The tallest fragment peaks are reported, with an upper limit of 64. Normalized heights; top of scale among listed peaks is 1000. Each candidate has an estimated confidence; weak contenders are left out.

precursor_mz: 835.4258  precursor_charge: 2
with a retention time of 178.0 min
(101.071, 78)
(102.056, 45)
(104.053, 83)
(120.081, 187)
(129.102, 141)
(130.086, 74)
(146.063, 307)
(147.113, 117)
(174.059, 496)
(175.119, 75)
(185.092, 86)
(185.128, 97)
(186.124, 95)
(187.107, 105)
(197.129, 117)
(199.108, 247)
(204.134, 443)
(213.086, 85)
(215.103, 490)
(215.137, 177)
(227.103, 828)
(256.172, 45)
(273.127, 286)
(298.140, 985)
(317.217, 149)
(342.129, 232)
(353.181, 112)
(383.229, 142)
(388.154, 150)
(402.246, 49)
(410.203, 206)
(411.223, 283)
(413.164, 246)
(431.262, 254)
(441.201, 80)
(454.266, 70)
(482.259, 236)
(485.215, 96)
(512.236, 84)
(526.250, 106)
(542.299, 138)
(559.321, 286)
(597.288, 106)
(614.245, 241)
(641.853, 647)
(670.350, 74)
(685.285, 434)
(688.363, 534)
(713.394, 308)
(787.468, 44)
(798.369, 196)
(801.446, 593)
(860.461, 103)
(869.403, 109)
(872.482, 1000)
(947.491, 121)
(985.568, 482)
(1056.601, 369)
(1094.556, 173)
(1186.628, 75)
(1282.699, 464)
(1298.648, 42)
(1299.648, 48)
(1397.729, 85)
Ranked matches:
  (+42.01)-MVDPEALAIEQNLGK [99%]
Modifications: acetylation on the N-terminus | Theoretical neutral mass: 1668.8393 Da | Precursor mass error: -1.3 ppm | Explained intensity: 83% | Backbone bonds with an ion: 13 of 14 | Protein's organism: Homo sapiens | Order not fixed by the main ion series: P4-E5
Fragment matches: 872.482 = y8, 298.140 = int(PEA), 227.103 = int(PE), 641.853 = y12++, 801.446 = y7, 688.363 = y6, 174.059 = b1, 215.103 = int(VD), 985.568 = y9, 1282.699 = y12, 204.134 = y2, 685.285 = b6, 1056.601 = y10, 146.063 = a1, 273.127 = b2, 559.321 = y5, 411.223 = int(PEAL), 431.262 = y4, 199.108 = int(PE-CO), 413.164 = int(DPEA), 614.245 = b5, 482.259 = int(PEALA), 342.129 = int(DPE), 798.369 = b7, 388.154 = b3, 317.217 = y3, 129.102 = y1-H2O, 542.299 = y5-NH3, 147.113 = y1, 869.403 = b8, 187.107 = y2-NH3, 185.128 = int(AL), 186.124 = y2-H2O, 185.092 = int(DP-CO), 213.086 = int(DP), 1397.729 = y13, 104.053 = M immonium, 441.201 = int(VDPE), 101.071 = Q immonium, 670.350 = y6-H2O, 130.086 = y1-NH3, 102.056 = E immonium

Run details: The sample was sourced from Homo sapiens. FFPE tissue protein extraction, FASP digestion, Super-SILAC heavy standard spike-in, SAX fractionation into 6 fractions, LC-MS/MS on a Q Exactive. The sample: material: prostate tissue, FFPE radical prostatectomy; method: Super-SILAC spike-in standard, Q Exactive; extract: whole cell protein extract, FASP digest, SAX fractionation. Fragmentation technique: HCD.